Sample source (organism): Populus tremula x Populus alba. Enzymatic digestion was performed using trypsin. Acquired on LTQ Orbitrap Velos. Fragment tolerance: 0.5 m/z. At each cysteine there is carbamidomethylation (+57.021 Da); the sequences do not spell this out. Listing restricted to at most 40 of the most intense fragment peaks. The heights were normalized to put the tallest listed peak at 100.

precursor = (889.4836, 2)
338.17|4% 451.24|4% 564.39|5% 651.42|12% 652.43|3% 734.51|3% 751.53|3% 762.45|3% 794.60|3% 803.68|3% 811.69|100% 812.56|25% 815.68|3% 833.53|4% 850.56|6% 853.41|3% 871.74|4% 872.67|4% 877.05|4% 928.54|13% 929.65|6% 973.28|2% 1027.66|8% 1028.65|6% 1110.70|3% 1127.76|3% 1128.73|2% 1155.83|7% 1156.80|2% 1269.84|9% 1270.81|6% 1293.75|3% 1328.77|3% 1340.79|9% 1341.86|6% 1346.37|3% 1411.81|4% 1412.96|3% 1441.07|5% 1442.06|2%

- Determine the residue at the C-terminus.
  R = arginine.

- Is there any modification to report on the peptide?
  No, nothing to report.

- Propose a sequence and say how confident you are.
  1. GVPLAANQVNYSLIYR (99%)

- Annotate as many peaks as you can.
  811.69 is y14^2, 928.54 is y7, 651.42 is y5, 1269.84 is y10, 1340.79 is y11, 1027.66 is y8, 1155.83 is y9, 1028.65 is y8 isotope, 1341.86 is y11 isotope, 850.56 is b9, 929.65 is y7 isotope, 1270.81 is y10 isotope, 564.39 is y4, 1411.81 is y12, 451.24 is y3, 833.53 is b9-NH3, 338.17 is y2, 1127.76 is b11, 652.43 is y5 isotope, 1110.70 is b11-NH3, 751.53 is b8, 734.51 is b8-NH3, 1128.73 is b11 isotope, 1156.80 is y9 isotope

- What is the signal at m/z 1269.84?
  The peak at m/z 1269.84 is assigned to y10, which represents the last 10 residues (NQVNYSLIYR), charge 1+.

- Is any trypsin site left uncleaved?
  No site was missed.